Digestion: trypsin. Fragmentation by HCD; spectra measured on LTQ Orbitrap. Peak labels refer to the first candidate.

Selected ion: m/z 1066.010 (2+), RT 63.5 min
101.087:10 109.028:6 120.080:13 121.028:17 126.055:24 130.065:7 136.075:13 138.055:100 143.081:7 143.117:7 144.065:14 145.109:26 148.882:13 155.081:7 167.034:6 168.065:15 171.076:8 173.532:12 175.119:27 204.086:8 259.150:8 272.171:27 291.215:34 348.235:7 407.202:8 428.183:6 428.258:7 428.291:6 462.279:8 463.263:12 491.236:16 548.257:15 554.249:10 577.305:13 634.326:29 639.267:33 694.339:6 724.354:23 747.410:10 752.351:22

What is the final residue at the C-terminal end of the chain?
Lysine, written K.

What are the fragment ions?
291.22 (y1+) | 463.26 (y2+) | 577.31 (y3+) | 634.33 (y4+) | 747.41 (y5+) | 259.15 (b1+) | 639.27 (b4+) | 752.35 (b5+) | 554.25 (a3+) | 724.35 (a5+) | 136.08 (immonium Y) | 145.11 (cleaved tag)

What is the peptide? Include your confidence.
1. [iTRAQ4plex]-NYC[Carbamidomethyl]GLPGEYWLGND[Carbamidomethyl]K[iTRAQ4plex] (good)